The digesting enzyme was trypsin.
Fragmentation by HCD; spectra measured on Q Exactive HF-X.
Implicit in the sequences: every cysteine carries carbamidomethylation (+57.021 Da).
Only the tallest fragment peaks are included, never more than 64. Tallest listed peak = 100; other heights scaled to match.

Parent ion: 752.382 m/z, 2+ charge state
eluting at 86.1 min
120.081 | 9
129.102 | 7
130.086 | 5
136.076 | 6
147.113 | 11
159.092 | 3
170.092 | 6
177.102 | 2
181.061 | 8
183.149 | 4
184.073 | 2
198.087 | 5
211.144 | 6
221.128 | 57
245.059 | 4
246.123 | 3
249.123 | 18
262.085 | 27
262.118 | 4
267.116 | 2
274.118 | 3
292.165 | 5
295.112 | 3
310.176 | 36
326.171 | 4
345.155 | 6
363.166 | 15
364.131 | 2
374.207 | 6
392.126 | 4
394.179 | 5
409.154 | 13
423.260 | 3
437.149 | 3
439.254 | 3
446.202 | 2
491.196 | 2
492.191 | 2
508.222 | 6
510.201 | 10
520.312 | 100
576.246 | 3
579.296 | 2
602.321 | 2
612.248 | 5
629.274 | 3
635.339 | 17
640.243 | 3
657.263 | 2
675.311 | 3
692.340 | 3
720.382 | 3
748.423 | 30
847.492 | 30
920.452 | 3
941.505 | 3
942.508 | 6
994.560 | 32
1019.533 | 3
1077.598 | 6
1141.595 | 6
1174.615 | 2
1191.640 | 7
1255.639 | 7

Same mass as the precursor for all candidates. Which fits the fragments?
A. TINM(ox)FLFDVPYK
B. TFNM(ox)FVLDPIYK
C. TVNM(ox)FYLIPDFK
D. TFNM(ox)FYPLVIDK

B fits best. Count the b and y ions that match: 2 for A, 14 for B, 1 for C and 9 for D.

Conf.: 0.99
Interpreted peaks: 147.11 = y1 | 310.18 = y2 | 423.26 = y3 | 520.31 = y4 | 635.34 = y5 | 748.42 = y6 | 847.49 = y7 | 994.56 = y8 | 1141.60 = y9 | 1255.64 = y10 | 249.12 = b2 | 363.17 = b3 | 510.20 = b4 | 657.26 = b5 | 129.10 = y1-H2O | 130.09 = y1-NH3 | 292.17 = y2-H2O | 1077.60 = y9-CH4SO | 1191.64 = y10-CH4SO | 345.16 = b3-H2O | 446.20 = b4-CH4SO | 492.19 = b4-H2O | 640.24 = b5-NH3 | 692.34 = b6-CH4SO | 920.45 = b8-CH4SO | 221.13 = a2 | 629.27 = a5 | 720.38 = prec-CH4SO++ | 183.15 = int. PI-CO | 211.14 = int. PI | 262.09 = int. NM(ox) | 262.12 = int. FN | 267.12 = int. M(ox)F-CO | 295.11 = int. M(ox)F | 326.17 = int. LDP | 374.21 = int. PIY | 394.18 = int. M(ox)FV | 409.15 = int. FNM(ox) | 439.25 = int. LDPI | 508.22 = int. NM(ox)FV | 120.08 = imm(F) | 136.08 = imm(Y)